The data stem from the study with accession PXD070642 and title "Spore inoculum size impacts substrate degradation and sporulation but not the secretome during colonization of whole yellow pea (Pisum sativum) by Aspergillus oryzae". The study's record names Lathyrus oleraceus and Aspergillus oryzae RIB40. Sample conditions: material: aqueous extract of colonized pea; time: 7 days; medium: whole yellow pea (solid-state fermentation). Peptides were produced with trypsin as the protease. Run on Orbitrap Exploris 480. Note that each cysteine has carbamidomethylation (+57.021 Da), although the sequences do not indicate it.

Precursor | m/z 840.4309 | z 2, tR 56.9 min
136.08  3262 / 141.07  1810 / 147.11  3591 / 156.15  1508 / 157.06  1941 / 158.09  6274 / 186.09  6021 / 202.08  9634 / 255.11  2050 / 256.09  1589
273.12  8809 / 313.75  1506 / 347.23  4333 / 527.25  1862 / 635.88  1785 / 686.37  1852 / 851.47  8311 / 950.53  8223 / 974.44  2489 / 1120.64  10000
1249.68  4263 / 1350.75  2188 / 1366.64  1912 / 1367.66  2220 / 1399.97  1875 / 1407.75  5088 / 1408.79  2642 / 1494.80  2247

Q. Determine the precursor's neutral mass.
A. 1678.847 Da [(m/z − 1.00728) × 2].

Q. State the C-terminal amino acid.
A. That is lysine (K).

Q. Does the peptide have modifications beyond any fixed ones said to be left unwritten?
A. Modifications to report: none.

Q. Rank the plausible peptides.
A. NASGTEGLVNNYLTVK [secure]

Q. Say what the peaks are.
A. immonium Y = 136.08; y(1) = 147.11; a(2) = 158.09; b(2) = 186.09; b(3)-H2O = 255.11; b(3)-NH3 = 256.09; b(3) = 273.12; y(3) = 347.23; y(7) = 851.47; y(8) = 950.53; y(10) = 1120.64; y(11) = 1249.68; y(12) = 1350.75; y(13) = 1407.75; y(14) = 1494.80

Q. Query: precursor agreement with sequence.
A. The deviation from the calculated m/z of 840.4336 is -3.2 ppm.